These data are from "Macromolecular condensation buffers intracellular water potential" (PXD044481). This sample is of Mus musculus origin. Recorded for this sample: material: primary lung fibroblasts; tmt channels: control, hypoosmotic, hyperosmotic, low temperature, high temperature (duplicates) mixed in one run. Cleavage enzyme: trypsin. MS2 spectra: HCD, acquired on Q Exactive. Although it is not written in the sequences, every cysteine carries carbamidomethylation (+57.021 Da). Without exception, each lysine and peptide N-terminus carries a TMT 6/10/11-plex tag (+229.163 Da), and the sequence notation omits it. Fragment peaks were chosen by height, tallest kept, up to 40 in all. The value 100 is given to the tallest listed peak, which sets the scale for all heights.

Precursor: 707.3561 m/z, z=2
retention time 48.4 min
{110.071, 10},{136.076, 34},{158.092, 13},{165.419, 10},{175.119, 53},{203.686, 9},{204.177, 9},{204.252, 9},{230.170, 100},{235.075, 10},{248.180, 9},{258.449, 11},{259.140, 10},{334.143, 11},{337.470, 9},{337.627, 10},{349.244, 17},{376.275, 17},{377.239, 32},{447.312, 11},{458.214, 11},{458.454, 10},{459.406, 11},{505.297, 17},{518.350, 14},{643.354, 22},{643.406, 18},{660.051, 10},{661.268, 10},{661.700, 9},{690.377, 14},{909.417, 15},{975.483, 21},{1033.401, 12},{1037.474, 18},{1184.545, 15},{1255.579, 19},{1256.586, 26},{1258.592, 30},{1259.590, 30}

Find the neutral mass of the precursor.
Multiplying (m/z − 1.00728) by 2 gives a neutral mass of 1412.698 Da.

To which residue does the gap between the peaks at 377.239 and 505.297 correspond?
For a gap of 128.058, the match is glutamine (Q), with residue mass 128.059.

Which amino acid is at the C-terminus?
R, that is, arginine.

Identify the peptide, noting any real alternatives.
FQGQNGNYTR (confident)

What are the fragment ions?
230.17 -> cleaved tag, 175.12 -> y(1), 136.08 -> immonium Y, 377.24 -> b(1), 975.48 -> b(7), 1037.47 -> y(9), 505.30 -> b(2), 349.24 -> a(1), 909.42 -> y(8), 690.38 -> b(4), 158.09 -> y(1)-NH3, 259.14 -> y(2)-NH3

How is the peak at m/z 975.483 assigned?
The ion b(7) gives the peak at m/z 975.483; it corresponds to the first 7 residues (FQGQNGN), charge 1+.

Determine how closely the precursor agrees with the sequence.
Referenced to the computed m/z of 707.3573, the error is -1.6 ppm.

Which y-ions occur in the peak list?
y1, y8 and y9.

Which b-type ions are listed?
b1, b2, b4 and b7.